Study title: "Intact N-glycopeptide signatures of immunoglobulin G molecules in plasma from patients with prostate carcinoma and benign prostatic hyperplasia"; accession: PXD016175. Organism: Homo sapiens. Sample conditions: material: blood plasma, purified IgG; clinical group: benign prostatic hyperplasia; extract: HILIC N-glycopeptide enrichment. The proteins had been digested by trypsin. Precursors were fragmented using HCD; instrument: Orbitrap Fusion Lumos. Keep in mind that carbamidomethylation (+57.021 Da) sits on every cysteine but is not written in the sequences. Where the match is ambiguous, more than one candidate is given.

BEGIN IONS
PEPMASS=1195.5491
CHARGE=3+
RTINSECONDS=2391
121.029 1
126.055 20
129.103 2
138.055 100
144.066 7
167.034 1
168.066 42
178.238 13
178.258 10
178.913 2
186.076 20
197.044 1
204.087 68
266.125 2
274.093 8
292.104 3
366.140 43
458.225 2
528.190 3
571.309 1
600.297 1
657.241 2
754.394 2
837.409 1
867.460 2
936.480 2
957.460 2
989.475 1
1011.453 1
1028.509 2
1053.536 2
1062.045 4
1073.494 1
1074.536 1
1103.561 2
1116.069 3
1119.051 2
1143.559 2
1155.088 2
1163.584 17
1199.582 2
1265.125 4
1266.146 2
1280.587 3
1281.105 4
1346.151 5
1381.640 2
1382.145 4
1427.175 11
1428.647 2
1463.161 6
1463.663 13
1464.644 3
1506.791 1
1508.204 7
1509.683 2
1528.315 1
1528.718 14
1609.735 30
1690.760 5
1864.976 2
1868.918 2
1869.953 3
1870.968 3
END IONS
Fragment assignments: 129.103 = y1-H2O, 138.055 = HexNAc fragment oxonium, 144.066 = HexNAc fragment oxonium, 168.066 = HexNAc-2H2O oxonium, 186.076 = HexNAc-H2O oxonium, 204.087 = HexNAc oxonium, 266.125 = HQ internal, 366.140 = HexHexNAc oxonium, 458.225 = b4, 528.190 = Hex2HexNAc oxonium, 571.309 = b5, 600.297 = y5-NH3, 754.394 = y6, 867.460 = y7, 1028.509 = b9, 1062.045 = Y0^2, 1143.559 = b10, 1163.584 = Y1^2, 1265.125 = Y2^2, 1346.151 = Y3^2, 1427.175 = Y4^2, 1506.791 = b13, 1508.204 = Y5^2
Possible identities: {"VDKDLQSLEDILHQVENK plus an N-glycan near 1461 Da; its composition is open, taking the precursor as the M+1 isotope peak": "probable"}
Observed mass: 3583.625 Da